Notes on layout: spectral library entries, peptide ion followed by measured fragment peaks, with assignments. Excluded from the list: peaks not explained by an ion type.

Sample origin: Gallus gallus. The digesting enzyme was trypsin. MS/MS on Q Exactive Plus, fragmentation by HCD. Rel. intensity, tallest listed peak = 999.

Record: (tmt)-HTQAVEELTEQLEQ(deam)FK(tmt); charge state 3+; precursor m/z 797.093
(101.071,152) (Q immonium) | (102.055,167) (E immonium) | (110.071,82) (H immonium) | (120.080,168) (F immonium) | (197.128,140) (int. LT-H2O) | (203.102,61) (int. TE-CO) | (213.086,288) (int. TE-H2O) | (215.138,125) (int. LT) | (225.122,66) (int. EL-H2O) | (229.118,69) (int. VE) |
(230.170,678) (cleaved tag) | (231.096,107) (int. TE) | (240.098,115) (int. EQ-H2O) | (241.081,74) (int. EE-H2O) | (242.149,53) (int. QL) | (243.133,90) (int. EL) | (258.108,77) (int. EQ) | (259.091,129) (int. EE) | (298.671,125) (b3++) | (334.189,623) (b4++) |
(354.163,73) (int. EEL-H2O) | (359.156,150) (int. TEQ) | (367.228,136) (b1) | (372.176,79) (int. EEL) | (376.274,999) (y1) | (383.723,330) (b5++) | (448.243,630) (b6++) | (468.273,82) (b2) | (512.766,867) (b7++) | (523.344,880) (y2) |
(569.310,223) (b8++) | (596.332,185) (b3) | (610.825,404) (b9-H2O++) | (619.831,258) (b9++) | (634.372,124) (y3-H2O) | (652.387,537) (y3) | (667.370,430) (b4) | (675.343,148) (b10-H2O++) | (763.422,87) (y4-H2O) | (764.410,84) (y4-NH3) |
(766.440,397) (b5) | (781.428,826) (y4) | (894.513,398) (y5) | (895.490,457) (b6) | (1004.548,69) (y6-H2O) | (1005.542,90) (y6-NH3) | (1022.559,126) (y6) | (1024.520,546) (b7) | (1137.608,267) (b8) | (1151.609,142) (y7) |
(1252.647,64) (y8)
ID confidence: confident

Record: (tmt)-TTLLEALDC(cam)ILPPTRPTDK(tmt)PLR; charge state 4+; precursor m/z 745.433
(102.055,99) (E immonium) | (133.043,118) (C(cam) immonium) | (157.133,23) (int. AL-CO) | (175.118,114) (y1) | (185.129,31) (int. AL) | (201.086,19) (int. EA) | (215.139,19) (int. TL) | (229.119,25) (int. LD) | (230.170,62) (cleaved tag) | (243.134,32) (int. LE) |
(246.125,44) (int. C(cam)I-CO) | (274.122,29) (int. C(cam)I) | (276.065,42) (int. DC(cam)) | (300.154,36) (int. ALD) | (331.218,23) (b1) | (371.759,137) (y4++) | (385.255,36) (y3) | (389.146,57) (int. LDC(cam)) | (432.264,71) (b2) | (452.261,23) (int. PPTR) |
(502.968,180) (y11+++) | (517.355,21) (a3) | (527.339,18) (b3-H2O) | (540.663,66) (y12+++) | (545.348,249) (b3) | (631.703,65) (y14+++) | (632.034,95) (y14+++ M+1) | (658.432,261) (b4) | (670.042,27) (y15+++) | (696.910,43) (y10-NH3++) |
(705.427,67) (y10++) | (707.737,29) (y16+++) | (740.935,18) (parent-H2O++++) | (741.180,29) (parent-NH3++++) | (742.510,260) (y4) | (753.948,999) (y11++) | (759.484,27) (a5) | (787.474,403) (b5) | (801.483,18) (y12-H2O++) | (801.980,56) (y12-NH3++) |
(810.490,363) (y12++) | (858.510,446) (b6) | (867.033,130) (y13++) | (938.531,30) (y14-NH3++) | (947.046,214) (y14++) | (971.591,69) (b7) | (996.042,39) (y15-NH3++) | (1004.561,237) (y15++) | (1055.633,35) (y7) | (1061.101,73) (y16++) |
(1086.621,168) (b8) | (1096.618,48) (y17++) | (1119.108,30) (b18++) | (1161.144,25) (y18++) | (1218.663,22) (a9) | (1246.649,67) (b9) | (1359.734,23) (b10) | (1489.865,20) (y11-NH3)
ID confidence: confident